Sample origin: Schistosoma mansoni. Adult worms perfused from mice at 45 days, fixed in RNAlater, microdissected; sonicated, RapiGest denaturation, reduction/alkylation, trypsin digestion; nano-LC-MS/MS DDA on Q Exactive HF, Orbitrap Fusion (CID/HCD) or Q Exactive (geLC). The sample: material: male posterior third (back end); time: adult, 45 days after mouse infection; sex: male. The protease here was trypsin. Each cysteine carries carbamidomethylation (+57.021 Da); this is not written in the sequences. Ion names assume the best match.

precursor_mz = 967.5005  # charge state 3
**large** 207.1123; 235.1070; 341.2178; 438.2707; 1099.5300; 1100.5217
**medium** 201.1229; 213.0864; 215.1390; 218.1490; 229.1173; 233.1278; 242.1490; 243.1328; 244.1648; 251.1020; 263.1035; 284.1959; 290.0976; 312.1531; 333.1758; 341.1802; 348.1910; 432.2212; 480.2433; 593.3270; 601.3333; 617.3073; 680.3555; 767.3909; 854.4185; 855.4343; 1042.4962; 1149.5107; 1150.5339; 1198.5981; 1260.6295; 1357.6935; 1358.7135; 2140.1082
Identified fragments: y2+ +PK at 244.1648; y3+ +P at 341.2178; y4+ +P at 438.2707; y5+ +Y at 601.3333; y19+ at 2140.1082; b2+ +SF at 235.1070; b3+ +L at 348.1910; a2+ at 207.1123; int. TV at 201.1229; int. DP at 213.0864; int. LD at 229.1173; int. LQ at 242.1490; int. VDP at 312.1531; int. PDK at 341.1802
Plausible peptides:
1) SFLQWVLDVDPDKPATWTTVYPPPK (0.90)
Elemental formula: C139H202N30O38 | Mass error: +0.0 ppm | Precursor neutral mass: 2899.480 Da